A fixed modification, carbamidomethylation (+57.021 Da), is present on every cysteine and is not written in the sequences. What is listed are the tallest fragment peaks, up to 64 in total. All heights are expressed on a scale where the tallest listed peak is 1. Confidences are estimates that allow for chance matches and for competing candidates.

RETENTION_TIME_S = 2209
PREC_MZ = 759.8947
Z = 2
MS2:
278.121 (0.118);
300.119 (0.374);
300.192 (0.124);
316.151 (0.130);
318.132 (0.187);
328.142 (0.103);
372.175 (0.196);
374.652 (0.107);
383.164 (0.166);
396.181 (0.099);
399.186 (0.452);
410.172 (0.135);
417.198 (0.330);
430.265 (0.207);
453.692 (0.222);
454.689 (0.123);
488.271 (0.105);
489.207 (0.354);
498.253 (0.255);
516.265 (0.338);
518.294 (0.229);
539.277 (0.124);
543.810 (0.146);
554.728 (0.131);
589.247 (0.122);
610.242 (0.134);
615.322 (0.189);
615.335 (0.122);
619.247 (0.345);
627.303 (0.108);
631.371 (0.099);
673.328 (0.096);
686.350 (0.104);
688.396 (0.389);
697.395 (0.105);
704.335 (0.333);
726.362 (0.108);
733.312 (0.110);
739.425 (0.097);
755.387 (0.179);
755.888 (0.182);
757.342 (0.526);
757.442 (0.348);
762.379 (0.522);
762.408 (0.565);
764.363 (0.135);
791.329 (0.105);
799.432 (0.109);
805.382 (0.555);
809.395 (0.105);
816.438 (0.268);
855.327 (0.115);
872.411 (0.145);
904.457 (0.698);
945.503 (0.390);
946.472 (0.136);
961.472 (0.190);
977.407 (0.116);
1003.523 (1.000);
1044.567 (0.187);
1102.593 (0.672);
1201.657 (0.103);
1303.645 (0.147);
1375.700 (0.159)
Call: TDTVVVVTCNPVSK, firm
Modified residues: only the fixed ones | Bond coverage: 7 of 13 | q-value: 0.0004 | From protein: L-galactono-1,4-lactone dehydrogenase, mitochondrial (GLDH, Q9SU56) | Observed mass: 1517.775 Da | Residues the ladder does not order: T1-T3, C9-N10, P11-K14
Ion assignments:
- y9, 1003.523
- y8, 904.457
- y10, 1102.593
- y7, 805.382
- b4-H2O, 399.186
- b3-H2O, 300.119
- b5, 516.265
- y6, 704.335
- b4, 417.198
- b5-H2O, 498.253
- y4, 430.265
- b3, 318.132
- int(DTV), 316.151
- int(TVV), 300.192
- b6, 615.335
- a5, 488.271
- y11, 1201.657

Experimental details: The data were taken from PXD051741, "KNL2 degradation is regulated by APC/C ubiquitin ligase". Organism(s): Arabidopsis thaliana. The sample: extract: IgG bead affinity purification, in-gel tryptic digest. Enzymatic digestion was performed using trypsin. Acquired on maXis.